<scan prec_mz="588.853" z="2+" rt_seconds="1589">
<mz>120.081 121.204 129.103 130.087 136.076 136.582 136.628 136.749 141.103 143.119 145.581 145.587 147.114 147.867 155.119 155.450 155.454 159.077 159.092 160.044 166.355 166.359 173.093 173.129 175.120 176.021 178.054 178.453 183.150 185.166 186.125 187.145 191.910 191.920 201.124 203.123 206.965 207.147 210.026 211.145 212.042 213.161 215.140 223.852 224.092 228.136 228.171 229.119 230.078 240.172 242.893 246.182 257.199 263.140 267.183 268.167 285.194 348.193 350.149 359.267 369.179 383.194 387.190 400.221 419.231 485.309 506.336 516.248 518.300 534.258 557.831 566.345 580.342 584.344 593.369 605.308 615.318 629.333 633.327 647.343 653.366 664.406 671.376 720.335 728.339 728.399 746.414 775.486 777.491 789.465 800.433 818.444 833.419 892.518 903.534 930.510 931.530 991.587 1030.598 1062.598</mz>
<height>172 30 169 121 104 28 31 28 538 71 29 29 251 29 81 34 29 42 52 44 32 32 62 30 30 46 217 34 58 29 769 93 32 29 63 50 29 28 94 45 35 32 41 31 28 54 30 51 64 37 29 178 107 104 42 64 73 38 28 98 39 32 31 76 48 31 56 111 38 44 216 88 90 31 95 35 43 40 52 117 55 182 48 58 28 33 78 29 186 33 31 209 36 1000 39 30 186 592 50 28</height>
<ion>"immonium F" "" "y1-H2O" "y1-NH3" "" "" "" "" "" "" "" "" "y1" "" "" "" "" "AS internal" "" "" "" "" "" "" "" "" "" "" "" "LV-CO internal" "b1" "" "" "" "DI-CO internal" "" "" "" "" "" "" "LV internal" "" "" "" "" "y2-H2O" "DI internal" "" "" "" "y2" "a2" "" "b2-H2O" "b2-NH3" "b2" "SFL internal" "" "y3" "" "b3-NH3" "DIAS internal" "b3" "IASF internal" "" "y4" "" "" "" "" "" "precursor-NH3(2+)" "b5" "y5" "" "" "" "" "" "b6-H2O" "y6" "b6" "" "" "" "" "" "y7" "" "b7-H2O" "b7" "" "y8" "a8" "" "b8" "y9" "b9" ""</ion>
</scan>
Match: [Carbamidomethyl]-KVDIASFLVK
Conf.: 80%
Alternatives: K[Carbamidomethyl]VDIASFLVK - 10%
Taxon: Kuenenia stuttgartiensis

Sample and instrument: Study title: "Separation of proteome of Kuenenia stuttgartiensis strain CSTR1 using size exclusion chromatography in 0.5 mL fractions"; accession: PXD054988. This sample is of Candidatus Kuenenia stuttgartensis origin. Sample conditions: run type: fraction series; strain: CSTR1; material: cell extract; extract: size exclusion fraction F3 (0.5 mL); fraction: F3. The protease here was trypsin. Recorded with HCD fragmentation (instrument: Orbitrap Fusion).